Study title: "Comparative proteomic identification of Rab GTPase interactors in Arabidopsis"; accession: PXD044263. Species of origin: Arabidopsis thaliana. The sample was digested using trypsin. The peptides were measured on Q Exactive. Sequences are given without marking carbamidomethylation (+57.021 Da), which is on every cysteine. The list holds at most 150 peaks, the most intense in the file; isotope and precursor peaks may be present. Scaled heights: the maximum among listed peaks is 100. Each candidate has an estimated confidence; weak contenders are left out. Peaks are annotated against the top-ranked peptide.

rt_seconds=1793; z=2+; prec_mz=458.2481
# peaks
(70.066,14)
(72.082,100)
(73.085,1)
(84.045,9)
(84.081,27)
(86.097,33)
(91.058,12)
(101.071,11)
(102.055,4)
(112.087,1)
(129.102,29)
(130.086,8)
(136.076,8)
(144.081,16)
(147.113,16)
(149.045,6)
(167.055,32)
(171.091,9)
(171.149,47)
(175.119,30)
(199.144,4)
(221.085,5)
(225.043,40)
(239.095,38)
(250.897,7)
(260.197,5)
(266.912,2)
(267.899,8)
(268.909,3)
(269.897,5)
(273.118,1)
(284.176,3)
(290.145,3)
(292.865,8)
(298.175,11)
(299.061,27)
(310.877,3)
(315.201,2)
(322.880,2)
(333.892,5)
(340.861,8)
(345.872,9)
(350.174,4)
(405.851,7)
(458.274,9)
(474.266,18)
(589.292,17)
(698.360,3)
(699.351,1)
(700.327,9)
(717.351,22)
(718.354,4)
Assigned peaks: immonium V at 72.082; a2+ at 171.149; immonium L/I at 86.097; y1+ at 175.119; y6+ at 717.351; y4+ at 474.266; y5+ at 589.292; immonium Q at 101.071; y6-NH3+ at 700.327; immonium Q-NH3 at 84.045; y6-H2O++ at 350.174; y6+ isotope at 718.354; b2+ at 199.144; y2+ at 290.145; immonium V isotope at 73.085; immonium R-NH3 at 112.087; y2-NH3+ at 273.118
Putative peptide: VVQDALDR
Confidence: very strong, 99%
PTMs: none
Chemical formula: C38H66N12O14
Monoisotopic mass: 914.4821 Da
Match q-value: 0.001
Order taken from the database: A5-L6